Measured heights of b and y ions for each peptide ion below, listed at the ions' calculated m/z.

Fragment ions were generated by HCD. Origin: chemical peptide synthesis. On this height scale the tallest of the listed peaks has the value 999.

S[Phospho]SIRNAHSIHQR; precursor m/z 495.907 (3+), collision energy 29
175.12; 110 y1
220.62; 120 y3²⁺
277.16; 40 y4²⁺
303.18; 130 y2
320.68; 220 y5²⁺
389.21; 160 y6²⁺
423.68; 90 b7²⁺
424.73; 30 y7²⁺
440.24; 959 y3
467.20; 100 b8²⁺
481.75; 30 y8²⁺
553.32; 410 y4
559.80; 60 y9²⁺
616.34; 80 y10²⁺
638.27; 20 b5
640.35; 999 y5
659.86; 20 y11²⁺
709.30; 110 b6
777.41; 60 y6
846.36; 30 b7

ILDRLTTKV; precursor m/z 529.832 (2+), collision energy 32
118.09; 111 y1
227.18; 178 b2
246.18; 400 y2
342.20; 33 b3
347.23; 89 y3
356.72; 22 b6²⁺
359.23; 67 y6²⁺
416.75; 11 y7²⁺
448.28; 33 y4
471.29; 233 b8²⁺
473.29; 178 y8²⁺
498.30; 178 b4
561.36; 22 y5
611.39; 111 b5
712.44; 488 b6
717.46; 89 y6
813.48; 999 b7
832.49; 555 y7
941.58; 255 b8
945.57; 377 y8

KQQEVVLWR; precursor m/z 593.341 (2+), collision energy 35
175.12; 270 y1
257.16; 140 b2
361.20; 160 y2
385.22; 50 b3
474.28; 260 y3
514.26; 20 b4
529.29; 10 y8²⁺
573.35; 310 y4
613.33; 30 b5
672.42; 340 y5
712.40; 30 b6
801.46; 430 y6
825.48; 30 b7
929.52; 999 y7
1011.56; 10 b8
1057.58; 559 y8

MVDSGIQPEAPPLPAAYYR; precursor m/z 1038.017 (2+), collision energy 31
175.12; 50 y1
231.12; 60 b2
338.18; 40 y2
346.14; 90 b3
433.18; 40 b4
490.20; 150 b5
501.25; 90 y3
524.28; 140 y9²⁺
572.28; 30 y4
603.28; 130 b6
672.85; 10 y12²⁺
731.34; 80 b7
740.37; 260 y6
853.46; 10 y7
950.51; 80 y8
1028.47; 30 b10
1047.56; 819 y9
1118.60; 190 y10
1247.64; 50 y11
1344.69; 999 y12
1472.75; 130 y13
1585.84; 10 y14
1642.86; 20 y15

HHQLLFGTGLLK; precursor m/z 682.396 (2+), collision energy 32
147.11; 290 y1
260.20; 290 y2
275.13; 999 b2
373.28; 40 y3
388.71; 20 b6²⁺
403.18; 120 b3
417.22; 30 b7²⁺
430.30; 120 y4
467.75; 50 b8²⁺
496.26; 160 b9²⁺
516.27; 120 b4
531.35; 60 y5
552.80; 40 b10²⁺
588.37; 200 y6
613.87; 779 y11²⁺
629.35; 150 b5
735.44; 240 y7
776.42; 100 b6
833.44; 30 b7
848.52; 210 y8
934.49; 30 b8
961.61; 340 y9
991.51; 210 b9
1089.67; 549 y10
1104.59; 190 b10
1217.68; 70 b11
1226.73; 120 y11

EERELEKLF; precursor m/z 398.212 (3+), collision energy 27
166.09; 971 y1
279.17; 278 y2
407.27; 500 y3
415.19; 55 b3
467.77; 166 y7²⁺
514.27; 166 b8²⁺
532.29; 166 y8²⁺
536.31; 999 y4
544.24; 111 b4
649.39; 83 y5
657.32; 83 b5

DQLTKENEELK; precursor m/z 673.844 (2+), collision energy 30
147.11; 300 y1
244.09; 999 b2
260.20; 380 y2
357.18; 180 b3
389.24; 50 y3
445.23; 50 y7²⁺
458.22; 110 b4
495.76; 80 y8²⁺
518.28; 20 y4
552.30; 300 y9²⁺
616.33; 230 y10²⁺
632.33; 120 y5
715.36; 90 b6
761.37; 320 y6
889.46; 360 y7
958.45; 60 b8
990.51; 679 y8
1087.49; 160 b9
1103.59; 350 y9
1200.57; 70 b10

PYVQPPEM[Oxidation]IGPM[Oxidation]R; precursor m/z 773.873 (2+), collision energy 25
261.12; 290 b2
360.19; 240 b3
476.23; 50 y4
488.25; 519 b4
530.25; 390 y9²⁺
589.31; 20 y5
594.28; 40 y10²⁺
643.82; 30 y11²⁺
962.44; 90 y8
1059.50; 999 y9
1071.52; 20 b9
1187.55; 120 y10
1286.62; 80 y11

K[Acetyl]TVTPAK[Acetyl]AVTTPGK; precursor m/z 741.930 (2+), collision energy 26
147.11; 10 y1
204.13; 10 y2
272.16; 320 b2
301.19; 310 y3
371.23; 230 b3
402.23; 80 y4
472.28; 260 b4
503.28; 90 y5
506.30; 140 y10²⁺
556.82; 60 y11²⁺
602.35; 50 y6
640.37; 10 b6
673.39; 80 y7
810.47; 30 b7
843.49; 40 y8
881.51; 30 b8
914.53; 40 y9
980.58; 30 b9
1011.58; 999 y10
1081.63; 20 b10
1112.63; 470 y11
1182.67; 30 b11
1211.70; 310 y12
1312.75; 70 y13

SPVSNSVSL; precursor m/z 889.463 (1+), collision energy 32
185.09; 440 b2
219.13; 280 y2
284.16; 999 b3
371.19; 569 b4
485.24; 619 b5
572.27; 739 b6
671.34; 470 b7

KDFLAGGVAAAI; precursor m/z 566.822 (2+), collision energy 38
132.10; 999 y1
203.14; 669 y2
244.13; 160 b2
274.18; 30 y3
316.67; 30 b6²⁺
345.18; 50 b7²⁺
391.20; 110 b3
394.72; 50 b8²⁺
430.24; 30 b9²⁺
504.28; 120 b4
558.32; 30 y7
575.32; 220 b5
629.36; 60 y8
632.34; 90 b6
689.36; 819 b7
788.43; 999 b8
859.47; 839 b9
930.50; 330 b10
1001.54; 70 b11

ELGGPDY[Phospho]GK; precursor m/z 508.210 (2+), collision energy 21
147.11; 10 y1
204.13; 160 y2
243.13; 220 b2
300.16; 20 b3
330.13; 460 y5²⁺
357.18; 20 b4
358.64; 300 y6²⁺
387.15; 999 y7²⁺
443.69; 90 y8²⁺
447.16; 150 y3
562.19; 90 y4
659.24; 649 y5
716.27; 220 y6
773.29; 879 y7
886.37; 10 y8

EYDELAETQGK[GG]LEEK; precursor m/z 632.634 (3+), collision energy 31
147.11; 180 y1
276.16; 270 y2
293.11; 70 b2
380.71; 40 y5²⁺
405.20; 210 y3
408.14; 60 b3
409.22; 60 y6²⁺
473.25; 70 y7²⁺
518.28; 390 y4
523.78; 430 y8²⁺
537.18; 40 b4
588.30; 170 y9²⁺
623.82; 420 y10²⁺
650.27; 30 b5
680.36; 280 y11²⁺
721.30; 40 b6
744.88; 40 y12²⁺
760.42; 170 y5
802.39; 120 y13²⁺
817.44; 999 y6
945.50; 310 y7
1046.55; 569 y8
1175.59; 260 y9
1246.63; 190 y10